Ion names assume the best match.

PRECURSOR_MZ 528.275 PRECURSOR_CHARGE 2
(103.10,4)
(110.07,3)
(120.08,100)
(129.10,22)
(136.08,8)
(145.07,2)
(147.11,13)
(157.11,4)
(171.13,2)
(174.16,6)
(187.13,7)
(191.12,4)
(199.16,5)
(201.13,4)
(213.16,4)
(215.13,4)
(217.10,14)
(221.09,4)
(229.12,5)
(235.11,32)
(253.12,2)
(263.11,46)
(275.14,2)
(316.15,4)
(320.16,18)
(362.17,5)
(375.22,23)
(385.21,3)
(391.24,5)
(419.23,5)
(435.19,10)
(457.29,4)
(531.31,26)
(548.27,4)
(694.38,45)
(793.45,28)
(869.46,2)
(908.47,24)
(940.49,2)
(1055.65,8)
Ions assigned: imm(F) (120.08), y1-H2O (129.10), imm(Y) (136.08), y1 (147.11), int VI (213.16), int YG (221.09), int VYG (320.16), b3 (362.17), y3 (375.22), int GVID (385.21), int VYGV (419.23), int DVYG (435.19), y5 (531.31), y6 (694.38), y7 (793.45), y8 (908.47)
Possible peptides:
- FDVYGVIDK: confident, 99%
Mods: none | Calculated mass: 1054.5335 Da | Share of listed intensity explained: 65% | Backbone bonds with an ion: 6 of 8 | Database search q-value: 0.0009 | Observed mass: 1054.535 Da

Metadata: The protease used was trypsin.